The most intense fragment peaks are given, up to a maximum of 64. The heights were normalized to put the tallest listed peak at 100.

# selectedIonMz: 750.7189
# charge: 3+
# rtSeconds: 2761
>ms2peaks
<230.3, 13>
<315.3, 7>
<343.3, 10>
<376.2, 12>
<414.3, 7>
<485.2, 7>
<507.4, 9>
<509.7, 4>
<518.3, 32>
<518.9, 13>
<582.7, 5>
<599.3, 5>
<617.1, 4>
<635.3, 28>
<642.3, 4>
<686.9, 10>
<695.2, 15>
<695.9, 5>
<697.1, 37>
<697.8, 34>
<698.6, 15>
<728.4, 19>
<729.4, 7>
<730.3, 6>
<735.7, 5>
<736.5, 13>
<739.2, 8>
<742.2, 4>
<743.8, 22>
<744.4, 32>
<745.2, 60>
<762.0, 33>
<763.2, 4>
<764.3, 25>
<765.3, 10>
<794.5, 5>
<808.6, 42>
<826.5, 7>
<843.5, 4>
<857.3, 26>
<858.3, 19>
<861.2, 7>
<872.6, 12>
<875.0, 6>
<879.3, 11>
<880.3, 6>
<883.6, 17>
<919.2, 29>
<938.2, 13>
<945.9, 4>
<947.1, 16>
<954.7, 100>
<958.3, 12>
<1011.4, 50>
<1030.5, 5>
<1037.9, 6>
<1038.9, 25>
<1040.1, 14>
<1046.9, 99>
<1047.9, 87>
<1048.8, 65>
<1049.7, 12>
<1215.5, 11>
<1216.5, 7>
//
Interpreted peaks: 315.3 [a1] | 343.3 [b1] | 376.2 [y1] | 414.3 [b2] | 485.2 [b3] | 507.4 [y2] | 518.3 [y6^2] | 582.7 [y7^2] | 599.3 [b4] | 635.3 [y3] | 697.1 [y9^2] | 728.4 [b5] | 729.4 [b5 M+1] | 743.8 [b11^2] | 762.0 [y10^2] | 764.3 [y4] | 765.3 [y4 M+1] | 808.6 [b12^2] | 826.5 [y11^2] | 857.3 [b6] | 861.2 [y5-H2O] | 872.6 [b13^2] | 879.3 [y5] | 880.3 [y5 M+1] | 883.6 [y12^2] | 919.2 [y13^2] | 938.2 [b14^2] | 954.7 [y14^2] | 958.3 [b7] | 1215.5 [b9] | 1216.5 [b9 M+1]
Candidate: (tmt)-IAANEETQERDEQMK(tmt), almost certain, 99%
Modifications: a TMT 6/10/11-plex tag on the N-terminus and a TMT 6/10/11-plex tag on K15
Error: -0.7 ppm
Bond coverage: 14 of 14
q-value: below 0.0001
Source protein: Nuclear autoantigenic sperm protein (Nasp, B1AU75)
Protein positions: 444-458
Organism: Mus musculus
Precursor neutral mass: 2249.135 Da

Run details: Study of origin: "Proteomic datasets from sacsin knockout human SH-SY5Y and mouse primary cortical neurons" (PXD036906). The biological material was derived from Mus musculus. Protease: trypsin. The data were collected using CID fragmentation. The fragment scans are low resolution (about ±0.5 m/z).